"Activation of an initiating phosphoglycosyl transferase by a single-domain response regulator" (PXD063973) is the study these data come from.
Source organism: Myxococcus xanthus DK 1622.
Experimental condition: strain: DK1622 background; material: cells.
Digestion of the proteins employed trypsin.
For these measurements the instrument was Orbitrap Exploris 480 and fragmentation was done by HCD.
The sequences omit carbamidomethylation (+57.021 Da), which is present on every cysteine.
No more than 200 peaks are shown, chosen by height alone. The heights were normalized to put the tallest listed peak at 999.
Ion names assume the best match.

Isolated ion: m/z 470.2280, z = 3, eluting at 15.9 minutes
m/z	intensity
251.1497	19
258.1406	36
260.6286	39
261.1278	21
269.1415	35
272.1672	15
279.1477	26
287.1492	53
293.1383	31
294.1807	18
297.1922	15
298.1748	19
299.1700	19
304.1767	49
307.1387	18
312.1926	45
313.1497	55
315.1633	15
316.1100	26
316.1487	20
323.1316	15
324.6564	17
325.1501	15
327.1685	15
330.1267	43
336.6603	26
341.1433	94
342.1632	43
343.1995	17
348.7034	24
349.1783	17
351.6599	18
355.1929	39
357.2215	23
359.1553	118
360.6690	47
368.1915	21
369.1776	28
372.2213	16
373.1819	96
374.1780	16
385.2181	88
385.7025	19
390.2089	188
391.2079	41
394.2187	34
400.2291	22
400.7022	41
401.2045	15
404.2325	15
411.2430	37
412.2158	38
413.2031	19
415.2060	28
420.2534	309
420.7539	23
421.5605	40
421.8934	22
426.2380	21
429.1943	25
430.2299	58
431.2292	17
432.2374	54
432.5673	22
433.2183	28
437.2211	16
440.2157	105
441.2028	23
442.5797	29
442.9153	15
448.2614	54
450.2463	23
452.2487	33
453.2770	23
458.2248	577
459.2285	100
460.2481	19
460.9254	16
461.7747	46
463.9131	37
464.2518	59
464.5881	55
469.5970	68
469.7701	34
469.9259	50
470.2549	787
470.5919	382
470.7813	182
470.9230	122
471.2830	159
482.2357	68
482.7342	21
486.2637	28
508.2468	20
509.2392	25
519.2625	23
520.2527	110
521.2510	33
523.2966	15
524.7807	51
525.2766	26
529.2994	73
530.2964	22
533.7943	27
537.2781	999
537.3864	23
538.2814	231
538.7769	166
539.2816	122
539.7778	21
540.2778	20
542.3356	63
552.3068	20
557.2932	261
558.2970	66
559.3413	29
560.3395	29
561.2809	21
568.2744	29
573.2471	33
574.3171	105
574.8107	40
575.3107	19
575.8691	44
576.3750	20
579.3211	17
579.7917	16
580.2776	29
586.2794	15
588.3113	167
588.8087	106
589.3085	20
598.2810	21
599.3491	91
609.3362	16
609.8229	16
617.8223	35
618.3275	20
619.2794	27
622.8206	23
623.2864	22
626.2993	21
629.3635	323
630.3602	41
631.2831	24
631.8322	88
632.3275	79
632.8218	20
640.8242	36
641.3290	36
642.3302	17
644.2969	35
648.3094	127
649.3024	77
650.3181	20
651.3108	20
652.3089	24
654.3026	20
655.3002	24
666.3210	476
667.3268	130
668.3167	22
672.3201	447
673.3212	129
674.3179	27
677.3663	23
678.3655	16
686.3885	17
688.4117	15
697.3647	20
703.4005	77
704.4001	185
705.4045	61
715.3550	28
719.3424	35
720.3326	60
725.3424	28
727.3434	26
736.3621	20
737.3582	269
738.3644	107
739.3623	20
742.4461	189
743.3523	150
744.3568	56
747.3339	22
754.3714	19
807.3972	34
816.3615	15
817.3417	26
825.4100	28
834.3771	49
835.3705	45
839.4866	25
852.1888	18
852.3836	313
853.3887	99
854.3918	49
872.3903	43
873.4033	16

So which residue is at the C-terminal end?
S, serine.

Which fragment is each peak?
390.2089 [y3 +RQS], 537.2781 [y4 +F], 269.1415 [y4^2], 666.3210 [y5 +E], 737.3582 [y6 +A], 369.1776 [y6^2], 852.3836 [y7 +D], 359.1553 [b3 +KDD], 458.2248 [b4 +V], 557.2932 [b5 +V], 279.1477 [b5^2], 672.3201 [b6 +D], 336.6603 [b6^2], 743.3523 [b7 +A], 872.3903 [b8 +E], 652.3089 [b11^2 +FRQ], 373.1819 [y3-17], 519.2625 [y4-18], 520.2527 [y4-17], 260.6286 [y4-17^2], 648.3094 [y5-18], 649.3024 [y5-17], 324.6564 [y5-18^2], 325.1501 [y5-17^2], 719.3424 [y6-18], 720.3326 [y6-17], 360.6690 [y6-17^2], 834.3771 [y7-18], 341.1433 [b3-18], 440.2157 [b4-18], 441.2028 [b4-17], 654.3026 [b6-18], 655.3002 [b6-17], 725.3424 [b7-18], 430.2299 [a4], 529.2994 [a5], 304.1767 [int(FR)], 330.1267 [int(DDV)], 415.2060 [int(EFR-18)], 429.1943 [int(DDVV)], 432.2374 [int(FRQ)], 433.2183 [int(EFR)], 561.2809 [int(EFRQ)], 261.1278 [y4-17^2 iso1], 431.2292 [a4 iso1], 459.2285 [b4 iso1], 521.2510 [y4-17 iso1], 538.2814 [y4 iso1], 539.2816 [y4 iso2], 558.2970 [b5 iso1], 667.3268 [y5 iso1], 673.3212 [b6 iso1], 738.3644 [y6 iso1], 739.3623 [y6 iso2], 744.3568 [b7 iso1], 853.3887 [y7 iso1], 854.3918 [y7 iso2]

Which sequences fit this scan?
{"KDDVVDAEFRQS": "99%"}
Likely also present: TPLSAVQPK/2 at m/z 470.78, with 312.1926 [b3], 372.2213 [y3], 629.3635 [y6], 742.4461 [y7]